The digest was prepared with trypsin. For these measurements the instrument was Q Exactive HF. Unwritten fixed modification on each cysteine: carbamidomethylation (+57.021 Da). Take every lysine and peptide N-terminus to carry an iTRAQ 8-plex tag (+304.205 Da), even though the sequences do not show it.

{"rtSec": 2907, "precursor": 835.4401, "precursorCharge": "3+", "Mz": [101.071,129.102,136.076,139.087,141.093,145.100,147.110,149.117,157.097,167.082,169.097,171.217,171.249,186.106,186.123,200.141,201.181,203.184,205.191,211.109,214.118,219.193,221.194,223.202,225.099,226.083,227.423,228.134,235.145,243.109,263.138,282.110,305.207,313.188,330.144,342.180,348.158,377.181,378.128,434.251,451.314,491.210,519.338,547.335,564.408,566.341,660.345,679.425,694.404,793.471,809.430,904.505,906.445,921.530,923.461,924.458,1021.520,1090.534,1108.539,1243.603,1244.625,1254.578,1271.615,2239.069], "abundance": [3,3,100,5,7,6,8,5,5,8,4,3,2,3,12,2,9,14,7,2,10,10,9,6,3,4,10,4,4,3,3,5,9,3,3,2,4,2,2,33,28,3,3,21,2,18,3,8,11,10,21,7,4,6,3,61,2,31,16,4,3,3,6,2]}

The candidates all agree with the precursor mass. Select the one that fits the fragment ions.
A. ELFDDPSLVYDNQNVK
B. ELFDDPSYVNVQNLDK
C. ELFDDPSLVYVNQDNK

B, that is, ELFDDPSYVNVQNLDK.

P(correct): 99%
Assignments: 101.071 (immonium Q); 136.076 (immonium Y); 186.123 (internal-VN-CO); 214.118 (internal-VN); 228.134 (internal-VQ); 243.109 (internal-QN); 263.138 (internal-YV); 313.188 (internal-VNV); 377.181 (internal-YVN); 378.128 (internal-FDD); 434.251 (b1); 451.314 (y1); 491.210 (internal-LFDD); 519.338 (a2); 547.335 (b2); 566.341 (y2); 679.425 (y3); 694.404 (b3); 793.471 (y4); 809.430 (b4); 904.505 (y5-NH3); 906.445 (b5-H2O); 921.530 (y5); 924.458 (b5); 1021.520 (b6); 1090.534 (b7-H2O); 1108.539 (b7); 1243.603 (a8); 1271.615 (b8)